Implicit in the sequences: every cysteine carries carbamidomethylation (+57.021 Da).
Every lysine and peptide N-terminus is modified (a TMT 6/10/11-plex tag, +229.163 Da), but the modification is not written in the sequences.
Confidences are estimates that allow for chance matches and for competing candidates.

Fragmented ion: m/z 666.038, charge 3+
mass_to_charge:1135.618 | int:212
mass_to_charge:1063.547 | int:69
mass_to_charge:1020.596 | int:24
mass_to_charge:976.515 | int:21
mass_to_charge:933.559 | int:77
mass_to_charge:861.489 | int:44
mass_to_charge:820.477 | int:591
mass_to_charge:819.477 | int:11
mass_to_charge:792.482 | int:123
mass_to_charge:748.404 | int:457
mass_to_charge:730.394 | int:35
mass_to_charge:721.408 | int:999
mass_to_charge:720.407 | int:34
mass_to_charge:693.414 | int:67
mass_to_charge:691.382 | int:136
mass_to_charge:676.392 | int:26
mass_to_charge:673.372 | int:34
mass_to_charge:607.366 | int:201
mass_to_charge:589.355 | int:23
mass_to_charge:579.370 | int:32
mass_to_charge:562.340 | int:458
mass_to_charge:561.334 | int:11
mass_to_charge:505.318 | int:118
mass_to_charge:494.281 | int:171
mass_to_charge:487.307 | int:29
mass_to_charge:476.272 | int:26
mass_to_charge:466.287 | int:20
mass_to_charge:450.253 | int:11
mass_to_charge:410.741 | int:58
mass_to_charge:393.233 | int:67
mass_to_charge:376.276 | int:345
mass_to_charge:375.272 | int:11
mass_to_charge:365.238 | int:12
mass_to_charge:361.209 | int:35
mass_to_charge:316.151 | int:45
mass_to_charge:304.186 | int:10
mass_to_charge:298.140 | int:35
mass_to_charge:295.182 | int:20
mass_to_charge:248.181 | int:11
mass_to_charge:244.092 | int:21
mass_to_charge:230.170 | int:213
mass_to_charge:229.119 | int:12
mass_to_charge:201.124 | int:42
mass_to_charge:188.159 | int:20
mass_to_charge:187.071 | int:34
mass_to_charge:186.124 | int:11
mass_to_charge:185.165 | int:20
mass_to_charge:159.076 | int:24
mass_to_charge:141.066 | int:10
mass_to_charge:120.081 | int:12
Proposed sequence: YTLNVLSDLGEGEK
Confidence in the match: 0.99
Chemical formula: C83[13C]8H148N18[15N]2O29; Theoretical neutral mass: 1995.0930 Da; Backbone bonds with an ion: 13 of 13; Protein: Plastin-1 (PLS1, Q14651); Order not fixed by the main ion series: none
What each peak is: int. GE-CO at 159.076 | int. GE at 187.071 | int. LS at 201.124 | int. DL at 229.119 | whole tag at 230.170 | int. GEG at 244.092 | int. LSD-H2O at 298.140 | int. LSD at 316.151 | a1 at 365.238 | y1 at 376.276 | b1 at 393.233 | a2 at 466.287 | b2-H2O at 476.272 | y2-H2O at 487.307 | b2 at 494.281 | y2 at 505.318 | y3 at 562.340 | a3 at 579.370 | b3-H2O at 589.355 | b3 at 607.366 | y4-H2O at 673.372 | y4 at 691.382 | a4 at 693.414 | b4 at 721.408 | y5-H2O at 730.394 | y5 at 748.404 | a5 at 792.482 | b5 at 820.477 | y6 at 861.489 | b6 at 933.559 | y7 at 976.515 | b7 at 1020.596 | y8 at 1063.547 | b8 at 1135.618

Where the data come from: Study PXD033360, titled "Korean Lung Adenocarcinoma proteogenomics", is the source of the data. Sample source (organism): Homo sapiens. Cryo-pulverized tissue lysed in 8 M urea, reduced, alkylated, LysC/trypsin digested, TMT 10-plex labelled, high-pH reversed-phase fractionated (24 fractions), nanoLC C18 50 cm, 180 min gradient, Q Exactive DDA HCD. The digestion used trypsin. Recorded with HCD fragmentation (instrument: Q Exactive).